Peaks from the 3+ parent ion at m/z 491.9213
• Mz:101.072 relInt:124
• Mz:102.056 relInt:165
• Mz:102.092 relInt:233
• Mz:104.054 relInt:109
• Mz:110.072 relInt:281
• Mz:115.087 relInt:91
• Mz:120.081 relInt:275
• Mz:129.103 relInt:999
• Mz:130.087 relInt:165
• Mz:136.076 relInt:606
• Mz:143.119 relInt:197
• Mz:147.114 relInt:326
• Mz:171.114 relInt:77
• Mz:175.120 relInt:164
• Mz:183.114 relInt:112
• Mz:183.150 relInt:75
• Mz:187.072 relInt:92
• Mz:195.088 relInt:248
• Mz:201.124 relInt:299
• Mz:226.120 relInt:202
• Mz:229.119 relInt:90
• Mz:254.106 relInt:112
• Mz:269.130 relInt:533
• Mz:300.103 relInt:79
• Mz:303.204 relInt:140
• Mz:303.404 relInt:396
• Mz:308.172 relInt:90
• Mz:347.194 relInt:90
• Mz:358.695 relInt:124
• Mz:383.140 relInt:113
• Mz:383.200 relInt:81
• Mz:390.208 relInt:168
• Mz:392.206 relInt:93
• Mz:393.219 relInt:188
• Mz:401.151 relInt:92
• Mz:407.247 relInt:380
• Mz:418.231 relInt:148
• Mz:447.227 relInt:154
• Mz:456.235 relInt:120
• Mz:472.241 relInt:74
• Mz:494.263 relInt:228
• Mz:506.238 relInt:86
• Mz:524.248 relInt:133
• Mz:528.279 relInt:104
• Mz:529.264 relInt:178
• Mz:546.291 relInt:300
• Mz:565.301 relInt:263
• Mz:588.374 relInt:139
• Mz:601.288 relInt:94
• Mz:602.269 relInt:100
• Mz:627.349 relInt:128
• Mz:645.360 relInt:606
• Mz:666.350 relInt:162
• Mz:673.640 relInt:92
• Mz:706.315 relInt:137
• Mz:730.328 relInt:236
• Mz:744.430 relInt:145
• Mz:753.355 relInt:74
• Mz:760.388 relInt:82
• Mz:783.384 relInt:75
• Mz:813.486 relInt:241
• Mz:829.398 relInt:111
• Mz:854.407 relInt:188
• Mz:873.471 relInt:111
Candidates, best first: {"DKLDEEVVQDGVK": "99%"}
Intensity explained: 36%
Bonds covered: 8 of 12
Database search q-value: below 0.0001
Organism: Drosophila melanogaster
Peak annotations:
mz,ion
101.072,imm. Q
102.056,imm. E
129.103,y1-H2O
130.087,y1-NH3
147.114,y1
226.120,b2-H2O
303.204,y3
418.231,y4
472.241,b4
528.279,y5-H2O
529.264,y5-NH3
546.291,y5
601.288,b5
627.349,y6-H2O
645.360,y6
730.328,b6
744.430,y7
829.398,b7
873.471,y8

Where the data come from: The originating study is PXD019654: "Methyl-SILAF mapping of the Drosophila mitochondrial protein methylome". Organism: Drosophila melanogaster. The digesting enzyme was trypsin. The fragments were produced by HCD.